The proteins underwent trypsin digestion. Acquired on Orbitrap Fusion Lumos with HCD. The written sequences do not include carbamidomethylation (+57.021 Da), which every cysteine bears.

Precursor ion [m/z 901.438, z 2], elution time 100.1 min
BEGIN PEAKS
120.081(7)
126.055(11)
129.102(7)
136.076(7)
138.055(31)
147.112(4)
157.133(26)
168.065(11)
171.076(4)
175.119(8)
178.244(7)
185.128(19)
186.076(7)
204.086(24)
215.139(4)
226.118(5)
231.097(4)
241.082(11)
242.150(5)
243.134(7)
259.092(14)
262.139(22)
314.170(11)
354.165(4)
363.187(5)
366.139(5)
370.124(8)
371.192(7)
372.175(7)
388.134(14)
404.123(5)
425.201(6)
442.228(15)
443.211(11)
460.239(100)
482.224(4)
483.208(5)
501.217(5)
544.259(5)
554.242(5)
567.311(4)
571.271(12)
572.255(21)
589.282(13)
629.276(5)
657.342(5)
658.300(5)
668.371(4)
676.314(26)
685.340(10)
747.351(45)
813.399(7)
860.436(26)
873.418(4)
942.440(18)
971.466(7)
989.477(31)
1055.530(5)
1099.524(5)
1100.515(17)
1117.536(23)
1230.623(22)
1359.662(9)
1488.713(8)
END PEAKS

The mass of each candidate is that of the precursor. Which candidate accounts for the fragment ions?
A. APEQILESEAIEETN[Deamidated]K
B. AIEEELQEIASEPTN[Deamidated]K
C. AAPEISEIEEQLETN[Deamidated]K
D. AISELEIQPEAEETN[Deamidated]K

It's B: AIEEELQEIASEPTN[Deamidated]K. Matched b and y ions: 3 for A, 21 for B, 3 for C and 4 for D.

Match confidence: confident
Ion assignments: y1 at 147.11; y2 at 262.14; y3 at 363.19; y4 at 460.24; y5 at 589.28; y6 at 676.31; y7 at 747.35; y8 at 860.44; y9 at 989.48; y10 at 1117.54; y11 at 1230.62; y12 at 1359.66; y13 at 1488.71; b2 at 185.13; b3 at 314.17; b4 at 443.21; b5 at 572.26; b6 at 685.34; b7 at 813.40; b8 at 942.44; b9 at 1055.53; y1-H2O at 129.10; y4-H2O at 442.23; y5-H2O at 571.27; y6-H2O at 658.30; y9-H2O at 971.47; y10-H2O at 1099.52; y10-NH3 at 1100.52; b4-H2O at 425.20; b5-H2O at 554.24; a2 at 157.13; a5 at 544.26; a6 at 657.34; internal IE-CO at 215.14; internal EE-CO at 231.10; internal EE-H2O at 241.08; internal LQ at 242.15; internal IE at 243.13; internal EE at 259.09; internal IEE-H2O at 354.17; internal EEE-H2O at 370.12; internal ELQ at 371.19; internal IEE at 372.18; internal EEE at 388.13; internal IEEE at 501.22